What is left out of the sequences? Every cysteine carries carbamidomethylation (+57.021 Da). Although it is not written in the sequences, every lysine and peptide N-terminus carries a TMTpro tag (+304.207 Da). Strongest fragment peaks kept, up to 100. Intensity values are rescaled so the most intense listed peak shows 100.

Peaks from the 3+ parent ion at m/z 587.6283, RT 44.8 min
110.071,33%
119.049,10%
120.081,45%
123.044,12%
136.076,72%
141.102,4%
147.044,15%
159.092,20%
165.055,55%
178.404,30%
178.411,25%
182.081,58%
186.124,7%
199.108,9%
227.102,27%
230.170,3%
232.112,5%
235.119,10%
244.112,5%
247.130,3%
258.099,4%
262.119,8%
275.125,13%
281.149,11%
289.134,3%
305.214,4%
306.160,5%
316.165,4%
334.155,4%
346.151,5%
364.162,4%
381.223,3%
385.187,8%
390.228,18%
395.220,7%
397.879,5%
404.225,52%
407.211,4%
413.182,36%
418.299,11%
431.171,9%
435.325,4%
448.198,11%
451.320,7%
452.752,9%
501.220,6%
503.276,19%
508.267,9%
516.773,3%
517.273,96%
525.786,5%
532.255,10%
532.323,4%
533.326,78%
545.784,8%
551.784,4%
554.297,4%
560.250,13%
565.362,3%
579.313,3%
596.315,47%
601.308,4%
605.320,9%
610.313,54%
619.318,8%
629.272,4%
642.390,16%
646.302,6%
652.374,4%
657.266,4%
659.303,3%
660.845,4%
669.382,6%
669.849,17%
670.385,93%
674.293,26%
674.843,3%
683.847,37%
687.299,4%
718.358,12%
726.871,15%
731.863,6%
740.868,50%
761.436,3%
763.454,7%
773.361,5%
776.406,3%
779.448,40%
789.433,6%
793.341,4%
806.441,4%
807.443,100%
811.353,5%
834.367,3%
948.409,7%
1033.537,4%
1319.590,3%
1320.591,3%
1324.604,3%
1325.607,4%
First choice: LDHHPEWFNVY (prob. 0.99)
PTMs: only the fixed ones
Backbone bonds with an ion: 10 of 10
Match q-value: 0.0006
Order not fixed by the main ion series: none
Peak labels:
- 807.443: b4
- 517.273: b6²⁺
- 670.385: b3
- 533.326: b2
- 136.076: Imm-Y
- 182.081: y1
- 610.313: b7²⁺
- 404.225: b4²⁺
- 740.868: b9²⁺
- 120.081: Imm-F
- 779.448: a4
- 683.847: b8²⁺
- 413.182: internal-PEW
- 110.071: Imm-H
- 227.102: internal-PE
- 674.293: internal-PEWFN
- 159.092: Imm-W
- 642.390: a3
- 275.125: internal-HH
- 560.250: internal-PEWF
- 281.149: y2
- 448.198: internal-WFN
- 418.299: b1
- 235.119: internal-HP
- 452.752: b5²⁺
- 199.108: internal-PE-CO
- 508.267: b6-H2O²⁺
- 262.119: internal-FN
- 395.220: b4-H2O²⁺
- 731.863: b9-H2O²⁺
- 789.433: b4-H2O
- 501.220: internal-HHPE
- 346.151: internal-HPE-H2O
- 306.160: internal-WF-CO
- 773.361: internal-PEWFNV
- 364.162: internal-HPE
- 601.308: b7-H2O²⁺
- 305.214: whole tag
- 652.374: b3-H2O
- 1033.537: b6
- 334.155: internal-WF
- 674.843: b8-H2O²⁺
- 247.130: internal-HH-CO

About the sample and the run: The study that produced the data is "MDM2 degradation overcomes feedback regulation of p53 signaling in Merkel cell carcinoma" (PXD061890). Species of origin: Homo sapiens. Cleavage enzyme: trypsin. Mass spectrometer Orbitrap Fusion Lumos, fragmentation HCD.